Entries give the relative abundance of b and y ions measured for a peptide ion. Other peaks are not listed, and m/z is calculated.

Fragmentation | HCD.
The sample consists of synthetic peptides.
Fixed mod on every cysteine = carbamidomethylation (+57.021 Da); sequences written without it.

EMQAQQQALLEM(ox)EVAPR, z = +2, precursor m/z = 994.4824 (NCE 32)
175.119/34 y1;
272.172/92 y2;
343.209/100 y3;
389.149/58 b3;
442.277/26 y4;
460.186/36 b4;
571.320/10 y5;
588.245/10 b5;
716.303/11 b6;
718.355/39 y6;
847.398/74 y7;
915.399/12 b8;
960.482/70 y8;
1073.566/74 y9;
1144.603/74 y10;
1272.662/70 y11;
1400.720/44 y12;
1599.816/16 y14

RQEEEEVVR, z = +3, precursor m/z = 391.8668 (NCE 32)
175.119/100 y1;
272.130/2 b4(2+);
274.187/66 y2;
285.167/39 b2;
373.256/66 y3;
414.210/54 b3;
502.298/46 y4;
543.252/45 b4;
631.341/18 y5;
672.295/28 b5;
801.337/10 b6

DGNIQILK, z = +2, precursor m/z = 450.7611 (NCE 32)
147.113/100 y1;
173.056/41 b2;
260.197/71 y2;
287.099/50 b3;
373.281/44 y3;
400.183/17 b4;
501.340/51 y4;
528.241/3 b5;
614.424/52 y5;
641.325/4 b6;
728.466/23 y6;
785.488/7 y7

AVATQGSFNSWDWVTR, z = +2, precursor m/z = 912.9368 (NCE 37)
171.113/69 b2;
175.119/29 y1;
242.150/27 b3;
276.167/21 y2;
343.198/9 b4;
375.235/18 y3;
561.314/100 y4;
676.341/23 y5;
862.421/23 y6;
949.453/32 y7;
1063.496/32 y8;
1210.564/29 y9;
1297.596/24 y10;
1354.617/72 y11;
1482.676/14 y12;
1583.724/7 y13;
1654.761/6 y14

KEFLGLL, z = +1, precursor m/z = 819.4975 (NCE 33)
132.102/3 y1;
245.186/5 y2;
258.145/37 b2;
302.207/7 y3;
405.213/50 b3;
415.292/6 y4;
518.297/61 b4;
562.360/9 y5;
575.319/41 b5;
688.403/100 b6

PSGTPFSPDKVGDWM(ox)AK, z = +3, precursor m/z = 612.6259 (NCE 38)
147.113/60 y1;
185.092/100 b2;
218.150/65 y2;
242.114/53 b3;
343.161/69 b4;
365.185/35 y3;
440.214/12 b5;
475.742/9 y8(2+);
533.255/11 y9(2+);
551.265/74 y4;
581.782/24 y10(2+);
587.282/13 b6;
625.298/26 y11(2+);
643.307/3 b13(2+);
666.292/12 y5;
674.314/10 b7;
698.832/3 y12(2+);
723.313/85 y6;
747.358/32 y13(2+);
822.381/53 y7;
826.393/3 y15(2+);
869.909/3 y16(2+);
950.476/22 y8;
1014.489/4 b10;
1065.503/14 y9;
1162.556/42 y10;
1170.579/2 b12;
1249.588/16 y11;
1396.657/5 y12

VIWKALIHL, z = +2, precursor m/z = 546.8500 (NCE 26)
132.102/5 y1;
213.160/35 b2;
269.161/39 y2;
382.245/8 y3;
399.239/6 b3;
440.774/100 y7(2+);
481.303/60 b8(2+);
495.329/8 y4;
497.316/30 y8(2+);
527.334/3 b4;
566.366/35 y5;
598.371/6 b5;
694.461/33 y6;
711.455/14 b6;
824.539/37 b7;
880.540/94 y7;
993.624/4 y8